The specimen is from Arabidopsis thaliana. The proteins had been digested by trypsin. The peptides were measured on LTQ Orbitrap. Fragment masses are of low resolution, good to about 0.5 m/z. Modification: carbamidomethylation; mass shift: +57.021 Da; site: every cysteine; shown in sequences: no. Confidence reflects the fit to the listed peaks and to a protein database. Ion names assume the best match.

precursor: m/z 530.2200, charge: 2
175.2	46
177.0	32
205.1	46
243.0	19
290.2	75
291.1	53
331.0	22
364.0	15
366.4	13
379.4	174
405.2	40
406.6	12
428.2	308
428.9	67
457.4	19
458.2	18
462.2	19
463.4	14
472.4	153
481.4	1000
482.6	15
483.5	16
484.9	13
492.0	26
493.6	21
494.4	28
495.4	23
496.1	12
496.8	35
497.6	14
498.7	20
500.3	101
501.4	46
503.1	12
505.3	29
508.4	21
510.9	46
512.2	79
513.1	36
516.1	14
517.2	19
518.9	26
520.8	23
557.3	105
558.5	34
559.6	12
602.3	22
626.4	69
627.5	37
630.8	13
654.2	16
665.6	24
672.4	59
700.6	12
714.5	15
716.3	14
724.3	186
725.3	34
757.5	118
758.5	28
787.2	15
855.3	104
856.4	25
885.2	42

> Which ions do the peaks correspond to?
175.2 -> y1; 290.2 -> y2; 500.3 -> y4; 557.3 -> y5; 724.3 -> y6; 855.3 -> y7; 428.2 -> y7(2+); 205.1 -> b2; 885.2 -> b8; 626.4 -> y6-H3PO4; 757.5 -> y7-H3PO4; 379.4 -> y7-H3PO4(2+); 405.2 -> b4-H3PO4; 462.2 -> b5-H3PO4; 672.4 -> b7-H3PO4; 177.0 -> a2; 481.4 -> prec-H3PO4(2+); 501.4 -> y4+i; 558.5 -> y5+i; 627.5 -> y6-H3PO4+i; 725.3 -> y6+i; 758.5 -> y7-H3PO4+i; 856.4 -> y7+i

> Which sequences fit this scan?
GFMS[Phospho]GPLDR, secure, 99%

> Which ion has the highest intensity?
That's prec-H3PO4(2+) at m/z 481.4, in other words the whole peptide after loss of phosphoric acid.

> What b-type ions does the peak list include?
b2 and b8.